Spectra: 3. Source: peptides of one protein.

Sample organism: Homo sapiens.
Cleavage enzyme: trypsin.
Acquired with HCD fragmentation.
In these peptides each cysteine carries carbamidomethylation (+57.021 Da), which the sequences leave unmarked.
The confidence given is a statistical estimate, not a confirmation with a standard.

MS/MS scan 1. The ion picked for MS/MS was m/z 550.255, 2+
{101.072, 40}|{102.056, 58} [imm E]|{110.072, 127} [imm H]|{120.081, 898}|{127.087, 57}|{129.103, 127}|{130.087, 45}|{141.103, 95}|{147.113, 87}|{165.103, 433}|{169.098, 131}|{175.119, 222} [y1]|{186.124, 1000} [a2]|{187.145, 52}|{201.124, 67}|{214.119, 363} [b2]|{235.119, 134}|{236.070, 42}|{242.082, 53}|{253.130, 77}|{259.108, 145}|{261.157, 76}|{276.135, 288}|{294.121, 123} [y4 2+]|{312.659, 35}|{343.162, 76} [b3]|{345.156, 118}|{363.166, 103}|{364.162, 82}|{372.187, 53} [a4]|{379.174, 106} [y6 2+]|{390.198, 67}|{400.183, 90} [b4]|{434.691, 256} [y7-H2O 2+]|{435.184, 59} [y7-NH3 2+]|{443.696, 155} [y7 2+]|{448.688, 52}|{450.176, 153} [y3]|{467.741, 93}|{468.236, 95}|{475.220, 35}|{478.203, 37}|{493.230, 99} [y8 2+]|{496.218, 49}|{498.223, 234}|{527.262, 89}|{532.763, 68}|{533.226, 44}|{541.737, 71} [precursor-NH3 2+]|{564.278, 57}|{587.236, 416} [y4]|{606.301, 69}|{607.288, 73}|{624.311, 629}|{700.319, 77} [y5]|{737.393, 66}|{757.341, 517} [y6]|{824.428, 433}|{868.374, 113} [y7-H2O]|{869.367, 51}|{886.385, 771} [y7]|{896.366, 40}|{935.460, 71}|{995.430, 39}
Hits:
- NVEGIHCDR: 0.99

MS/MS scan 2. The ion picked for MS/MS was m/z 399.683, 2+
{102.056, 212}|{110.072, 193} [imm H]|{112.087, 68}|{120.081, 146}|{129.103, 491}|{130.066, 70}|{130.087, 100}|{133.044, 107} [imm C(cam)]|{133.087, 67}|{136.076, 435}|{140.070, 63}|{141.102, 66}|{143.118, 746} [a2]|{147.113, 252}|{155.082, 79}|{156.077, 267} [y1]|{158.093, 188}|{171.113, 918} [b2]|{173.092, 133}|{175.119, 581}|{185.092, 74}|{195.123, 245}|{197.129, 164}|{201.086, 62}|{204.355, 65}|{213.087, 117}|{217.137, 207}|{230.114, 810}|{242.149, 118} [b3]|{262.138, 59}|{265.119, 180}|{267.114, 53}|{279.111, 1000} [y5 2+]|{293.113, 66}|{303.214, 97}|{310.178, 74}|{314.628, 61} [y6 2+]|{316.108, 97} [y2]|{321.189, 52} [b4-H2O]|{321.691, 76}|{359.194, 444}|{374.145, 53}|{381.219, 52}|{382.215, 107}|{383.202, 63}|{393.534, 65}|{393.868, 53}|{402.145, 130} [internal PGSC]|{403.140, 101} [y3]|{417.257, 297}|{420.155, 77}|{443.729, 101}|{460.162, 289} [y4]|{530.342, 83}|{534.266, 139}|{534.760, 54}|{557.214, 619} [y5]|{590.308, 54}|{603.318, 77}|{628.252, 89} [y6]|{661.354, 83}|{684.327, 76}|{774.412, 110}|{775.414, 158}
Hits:
- GLAPGSCH: 0.99

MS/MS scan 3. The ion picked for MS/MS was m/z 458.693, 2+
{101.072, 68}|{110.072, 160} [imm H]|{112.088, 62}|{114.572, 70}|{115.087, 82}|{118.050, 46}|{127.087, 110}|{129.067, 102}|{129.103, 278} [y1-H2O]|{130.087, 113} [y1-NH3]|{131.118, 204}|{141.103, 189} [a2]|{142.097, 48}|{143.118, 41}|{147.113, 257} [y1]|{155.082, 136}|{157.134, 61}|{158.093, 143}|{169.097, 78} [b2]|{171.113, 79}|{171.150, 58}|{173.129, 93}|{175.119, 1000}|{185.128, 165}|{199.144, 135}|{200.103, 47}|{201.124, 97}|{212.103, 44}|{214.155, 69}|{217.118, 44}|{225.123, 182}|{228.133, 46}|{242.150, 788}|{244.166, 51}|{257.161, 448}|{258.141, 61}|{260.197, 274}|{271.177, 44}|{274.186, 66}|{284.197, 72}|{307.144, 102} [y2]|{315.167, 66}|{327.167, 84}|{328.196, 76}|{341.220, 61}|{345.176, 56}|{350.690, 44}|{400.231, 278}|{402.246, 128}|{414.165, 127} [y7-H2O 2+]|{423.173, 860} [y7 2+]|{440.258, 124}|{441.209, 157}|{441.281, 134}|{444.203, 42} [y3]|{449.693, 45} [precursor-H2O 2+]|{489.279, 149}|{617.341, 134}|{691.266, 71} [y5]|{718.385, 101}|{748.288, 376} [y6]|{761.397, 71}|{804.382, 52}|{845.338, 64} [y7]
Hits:
- APGSCHCK: 0.99

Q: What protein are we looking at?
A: Laminin subunit alpha-2 (LAMA2, P24043).